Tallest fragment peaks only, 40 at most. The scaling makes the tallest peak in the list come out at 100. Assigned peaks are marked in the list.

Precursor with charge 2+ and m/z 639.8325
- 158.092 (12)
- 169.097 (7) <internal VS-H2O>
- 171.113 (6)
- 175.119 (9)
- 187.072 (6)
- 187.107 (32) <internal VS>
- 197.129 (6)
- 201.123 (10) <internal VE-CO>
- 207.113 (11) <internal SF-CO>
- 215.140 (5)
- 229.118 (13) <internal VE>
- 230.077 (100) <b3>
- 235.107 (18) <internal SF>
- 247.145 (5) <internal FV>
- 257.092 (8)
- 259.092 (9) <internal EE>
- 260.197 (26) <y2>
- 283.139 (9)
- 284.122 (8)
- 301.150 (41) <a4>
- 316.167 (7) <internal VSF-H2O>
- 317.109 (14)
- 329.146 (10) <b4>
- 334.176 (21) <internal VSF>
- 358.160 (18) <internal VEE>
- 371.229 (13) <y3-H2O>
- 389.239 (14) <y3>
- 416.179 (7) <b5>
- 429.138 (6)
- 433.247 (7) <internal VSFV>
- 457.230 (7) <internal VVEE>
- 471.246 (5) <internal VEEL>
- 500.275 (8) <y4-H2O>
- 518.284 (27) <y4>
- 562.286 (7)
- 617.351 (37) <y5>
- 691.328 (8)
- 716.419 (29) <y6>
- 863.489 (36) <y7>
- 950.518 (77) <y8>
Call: GGDVSFVVEELK (99%)
Molecular formula: C57H91N13O20
Calculated monoisotopic mass: 1277.6503 Da
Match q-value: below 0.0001
Protein: Vitamin B12-dependent ribonucleotide reductase (SPO3194, Q5LNK9)
Protein positions: 660-671
Protein's organism: Ruegeria pomeroyi
Order not fixed by the main ion series: G1-D3, L11-K12

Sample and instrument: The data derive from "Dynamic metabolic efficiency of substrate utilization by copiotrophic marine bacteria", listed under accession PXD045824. The study covers Alteromonas macleodii and Ruegeria pomeroyi DSS-3. Experimental condition: strain: DSS-3; material: cells; medium: acetate. The digestion used trypsin. Spectra from Orbitrap Fusion.